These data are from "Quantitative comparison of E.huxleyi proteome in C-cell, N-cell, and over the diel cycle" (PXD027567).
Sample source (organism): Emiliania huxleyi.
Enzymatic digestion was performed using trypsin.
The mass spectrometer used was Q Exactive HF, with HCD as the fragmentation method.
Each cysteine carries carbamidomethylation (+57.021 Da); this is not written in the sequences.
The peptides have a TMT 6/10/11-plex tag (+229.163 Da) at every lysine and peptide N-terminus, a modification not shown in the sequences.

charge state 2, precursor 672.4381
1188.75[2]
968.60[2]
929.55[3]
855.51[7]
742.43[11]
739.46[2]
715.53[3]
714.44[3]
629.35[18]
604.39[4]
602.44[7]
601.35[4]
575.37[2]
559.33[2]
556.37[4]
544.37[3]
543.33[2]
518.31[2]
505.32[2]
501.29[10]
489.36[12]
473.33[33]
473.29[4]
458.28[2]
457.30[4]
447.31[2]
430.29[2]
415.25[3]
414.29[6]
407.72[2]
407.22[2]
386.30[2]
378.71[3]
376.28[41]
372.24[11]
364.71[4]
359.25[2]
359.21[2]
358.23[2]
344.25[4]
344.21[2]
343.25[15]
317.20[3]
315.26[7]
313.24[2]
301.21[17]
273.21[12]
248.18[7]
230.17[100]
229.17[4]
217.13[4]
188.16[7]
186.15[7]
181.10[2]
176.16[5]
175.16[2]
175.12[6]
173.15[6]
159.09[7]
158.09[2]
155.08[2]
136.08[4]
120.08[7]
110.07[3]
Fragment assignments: tag ion 230.17, y1 376.28, b4 629.35, b1 301.21, y2 489.36, a1 273.21, b2 372.24, b5 742.43, b3 501.29, y3 602.44, b6 855.51, a2 344.25, a3 473.29, a4 601.35, a5 714.44, y4 715.53, b7 968.60, y1-NH3 359.25
Suggested sequence: AAEQLLLK (0.99)
Modifications: only the fixed ones
Precursor mass error: +2.0 ppm
Backbone bonds with an ion: 7 of 7
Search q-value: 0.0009
Measured neutral mass: 1342.862 Da
Residues the ladder does not order: none